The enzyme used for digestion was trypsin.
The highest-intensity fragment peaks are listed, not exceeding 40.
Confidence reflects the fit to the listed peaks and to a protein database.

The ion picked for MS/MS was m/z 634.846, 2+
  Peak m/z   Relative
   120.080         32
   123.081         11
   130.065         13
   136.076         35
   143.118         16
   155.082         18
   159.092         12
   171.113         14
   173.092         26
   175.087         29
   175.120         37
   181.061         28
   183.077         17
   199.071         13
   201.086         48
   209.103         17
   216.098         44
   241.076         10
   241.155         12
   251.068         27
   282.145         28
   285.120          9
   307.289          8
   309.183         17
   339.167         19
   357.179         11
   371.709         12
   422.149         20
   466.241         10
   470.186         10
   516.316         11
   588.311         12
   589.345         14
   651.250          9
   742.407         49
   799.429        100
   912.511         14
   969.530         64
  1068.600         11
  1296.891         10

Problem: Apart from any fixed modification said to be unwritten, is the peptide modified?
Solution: No modification to report.

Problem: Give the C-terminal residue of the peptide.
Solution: Arginine (R)

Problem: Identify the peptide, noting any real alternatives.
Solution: EAVGLGPEVIER
Confidence in the match: high, 99%

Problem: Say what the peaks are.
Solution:
- internal-AV-CO, 143.12
- internal-GP, 155.08
- internal-AV, 171.11
- a2, 173.09
- y1, 175.12
- b2-H2O, 183.08
- b2, 201.09
- b3-H2O, 282.15
- b4-H2O, 339.17
- b4, 357.18
- y6²⁺, 371.71
- y4, 516.32
- y6, 742.41
- y7, 799.43
- y8, 912.51
- y9, 969.53
- y10, 1068.60

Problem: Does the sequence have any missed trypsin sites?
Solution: None.

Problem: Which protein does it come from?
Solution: Glutamate synthase [NADPH] large chain (GCM10007049_12520, A0A918PU68, Echinicola pacifica), residues 745 to 756.